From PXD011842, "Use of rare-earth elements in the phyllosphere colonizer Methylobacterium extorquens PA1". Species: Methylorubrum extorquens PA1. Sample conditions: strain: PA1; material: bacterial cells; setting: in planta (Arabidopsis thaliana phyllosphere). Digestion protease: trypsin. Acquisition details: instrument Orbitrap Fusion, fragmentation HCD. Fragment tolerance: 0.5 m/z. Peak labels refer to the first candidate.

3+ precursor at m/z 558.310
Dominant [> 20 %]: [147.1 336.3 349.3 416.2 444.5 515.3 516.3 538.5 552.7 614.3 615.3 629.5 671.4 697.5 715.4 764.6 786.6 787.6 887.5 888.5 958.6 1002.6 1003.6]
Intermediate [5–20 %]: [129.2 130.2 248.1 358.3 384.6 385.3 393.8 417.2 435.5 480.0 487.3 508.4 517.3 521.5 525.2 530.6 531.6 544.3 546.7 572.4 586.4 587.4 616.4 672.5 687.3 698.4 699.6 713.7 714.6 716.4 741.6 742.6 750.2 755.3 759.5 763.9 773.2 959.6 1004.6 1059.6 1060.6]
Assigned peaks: [(147.1, "y1"), (248.1, "y2"), (572.4, "y5"), (671.4, "y6"), (336.3, "y6²⁺"), (786.6, "y7"), (958.6, "y9"), (480.0, "y9²⁺"), (1059.6, "y10"), (530.6, "y10²⁺"), (515.3, "b5"), (614.3, "b6"), (715.4, "b7"), (358.3, "b7²⁺"), (1002.6, "b10"), (713.7, "b14²⁺"), (763.9, "b15²⁺"), (697.5, "b7-H2O"), (487.3, "a5"), (586.4, "a6"), (393.8, "b8²⁺ or y7²⁺"), (416.2, "b4 or y4"), (435.5, "b9-H2O²⁺ or y8-H2O²⁺"), (444.5, "y8²⁺ or b9²⁺"), (629.5, "y12²⁺ or b12²⁺"), (887.5, "y8 or b9"), (552.7, "parent-H2O³⁺"), (516.3, "b5 M+1"), (615.3, "b6 M+1"), (672.5, "y6 M+1"), (716.4, "b7 M+1"), (787.6, "y7 M+1"), (959.6, "y9 M+1"), (1003.6, "b10 M+1"), (1060.6, "y10 M+1")]
Interpretation: RMGAVVTATDVRPATK - firm, 99%
Calculated mass: 1671.9090 Da; Backbone bonds with an ion: 8 of 15